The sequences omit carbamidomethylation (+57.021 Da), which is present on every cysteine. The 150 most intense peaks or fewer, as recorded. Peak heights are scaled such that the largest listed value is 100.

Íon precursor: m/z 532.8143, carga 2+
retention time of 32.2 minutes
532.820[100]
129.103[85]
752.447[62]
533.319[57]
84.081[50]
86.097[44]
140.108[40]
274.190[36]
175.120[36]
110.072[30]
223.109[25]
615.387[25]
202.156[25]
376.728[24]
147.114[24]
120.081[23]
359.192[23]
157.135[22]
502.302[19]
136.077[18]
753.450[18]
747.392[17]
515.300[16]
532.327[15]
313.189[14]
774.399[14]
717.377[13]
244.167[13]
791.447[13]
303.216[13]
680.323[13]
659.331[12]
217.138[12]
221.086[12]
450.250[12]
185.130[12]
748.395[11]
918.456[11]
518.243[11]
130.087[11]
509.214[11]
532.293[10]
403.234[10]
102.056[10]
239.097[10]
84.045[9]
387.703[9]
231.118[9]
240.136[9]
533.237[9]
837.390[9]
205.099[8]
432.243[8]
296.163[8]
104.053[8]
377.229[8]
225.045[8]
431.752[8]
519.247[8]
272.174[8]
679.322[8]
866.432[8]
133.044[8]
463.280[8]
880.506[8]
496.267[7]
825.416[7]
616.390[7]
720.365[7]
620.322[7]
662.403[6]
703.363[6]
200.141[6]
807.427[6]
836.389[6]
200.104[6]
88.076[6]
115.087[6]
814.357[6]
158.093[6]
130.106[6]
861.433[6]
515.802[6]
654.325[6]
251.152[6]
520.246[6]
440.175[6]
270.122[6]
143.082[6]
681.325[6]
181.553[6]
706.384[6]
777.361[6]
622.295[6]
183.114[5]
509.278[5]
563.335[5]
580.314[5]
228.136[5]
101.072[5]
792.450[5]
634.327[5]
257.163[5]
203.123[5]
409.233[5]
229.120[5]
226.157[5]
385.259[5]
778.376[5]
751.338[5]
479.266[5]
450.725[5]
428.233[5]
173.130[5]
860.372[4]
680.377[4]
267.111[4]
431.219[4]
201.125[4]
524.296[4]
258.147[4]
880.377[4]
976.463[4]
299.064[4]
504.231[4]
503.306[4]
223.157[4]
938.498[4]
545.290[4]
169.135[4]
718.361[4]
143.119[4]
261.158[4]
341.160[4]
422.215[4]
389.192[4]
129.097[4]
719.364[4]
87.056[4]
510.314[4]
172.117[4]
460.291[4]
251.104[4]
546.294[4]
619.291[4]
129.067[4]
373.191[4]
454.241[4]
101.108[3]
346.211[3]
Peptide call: K(+56.03)QHLVEVR, 75% or (+56.03)-KQHLVEVR, 10%
Source protein: Cytoplasmic dynein 1 heavy chain 1 (DYNC1H1, Q14204)
Protein positions: 3301-3308
Organism: Homo sapiens
Peak identities (best match): 175.120 [y1] | 274.190 [y2] | 403.234 [y3] | 502.302 [y4] | 615.387 [y5] | 752.447 [y6] | 376.728 [y6^2] | 880.506 [y7] | 313.189 [b2] | 450.250 [b3] | 563.335 [b4] | 662.403 [b5] | 791.447 [b6] | 158.093 [y1-NH3] | 257.163 [y2-NH3] | 431.752 [y7-H2O^2] | 296.163 [b2-NH3] | 432.243 [b3-H2O] | 157.135 [a1] | 532.820 [precursor^2] | 479.266 [int(HLVE)] | 84.045 [imm(E-H2O)] | 86.097 [imm(L/I)] | 101.072 [imm(Q)] | 102.056 [imm(E)] | 110.072 [imm(H)] | 377.229 [y6^2+i] | 503.306 [y4+i] | 533.319 [precursor^2+i] | 616.390 [y5+i] | 753.450 [y6+i] | 792.450 [b6+i]

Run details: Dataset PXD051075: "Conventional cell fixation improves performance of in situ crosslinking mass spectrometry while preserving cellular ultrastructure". Species listed for the study: Escherichia coli and Homo sapiens. The study tests whether pre-fixing cells with 4% formaldehyde, optionally followed by Triton X-100 permeabilization, preserves cell structure and improves in situ protein labeling and crosslinking for crosslinking mass spectrometry. These runs are monovalent NHS-ester labeling experiments in A549 lung carcinoma cells, comparing live cells with formaldehyde-fixed and fixed plus permeabilized cells, to measure the percent of the proteome labeled. Recorded for this sample: strain: A549; material: cells; treatment: no fixation; dose: 1 mM labeling reagent; time: 30 min labeling; medium: Ham's F-12K with 10% FBS. Protease for the digest: trypsin. Instrument = Orbitrap Eclipse; fragmentation = HCD.